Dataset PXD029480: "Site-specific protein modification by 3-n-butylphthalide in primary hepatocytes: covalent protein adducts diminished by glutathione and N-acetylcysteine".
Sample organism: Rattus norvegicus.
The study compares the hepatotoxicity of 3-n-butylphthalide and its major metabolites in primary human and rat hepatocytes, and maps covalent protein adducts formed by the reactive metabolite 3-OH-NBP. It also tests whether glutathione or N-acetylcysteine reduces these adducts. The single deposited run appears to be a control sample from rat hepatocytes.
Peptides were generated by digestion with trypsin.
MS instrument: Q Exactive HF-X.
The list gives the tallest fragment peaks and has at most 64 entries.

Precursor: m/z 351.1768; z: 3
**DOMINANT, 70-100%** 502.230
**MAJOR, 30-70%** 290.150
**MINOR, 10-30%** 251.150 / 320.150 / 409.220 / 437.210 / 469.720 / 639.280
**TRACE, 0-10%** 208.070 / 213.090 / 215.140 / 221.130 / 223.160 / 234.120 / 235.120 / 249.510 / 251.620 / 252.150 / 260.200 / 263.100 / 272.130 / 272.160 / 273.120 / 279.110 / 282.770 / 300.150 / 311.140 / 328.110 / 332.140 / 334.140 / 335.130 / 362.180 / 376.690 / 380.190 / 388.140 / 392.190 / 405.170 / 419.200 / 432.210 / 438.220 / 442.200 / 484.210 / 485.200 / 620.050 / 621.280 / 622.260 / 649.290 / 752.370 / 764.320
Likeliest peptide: IGELHPDDR
Estimated confidence: confident, 99%
Mods: none
Calculated mass: 1050.5094 Da
Mass error: -0.8 ppm
Matched intensity: 77%
Measured neutral mass: 1050.509 Da
Annotated peaks:
m/z 290.150: y2
m/z 405.170: y3
m/z 502.230: y4
m/z 251.620: y4^2
m/z 639.280: y5
m/z 320.150: y5^2
m/z 752.370: y6
m/z 376.690: y6^2
m/z 469.720: y8^2
m/z 300.150: b3
m/z 272.130: y2-18
m/z 273.120: y2-17
m/z 388.140: y3-17
m/z 484.210: y4-18
m/z 485.200: y4-17
m/z 621.280: y5-18
m/z 622.260: y5-17
m/z 311.140: y5-18^2
m/z 432.210: y7-18^2
m/z 272.160: a3
m/z 213.090: int PD
m/z 235.120: int HP
m/z 251.150: int LH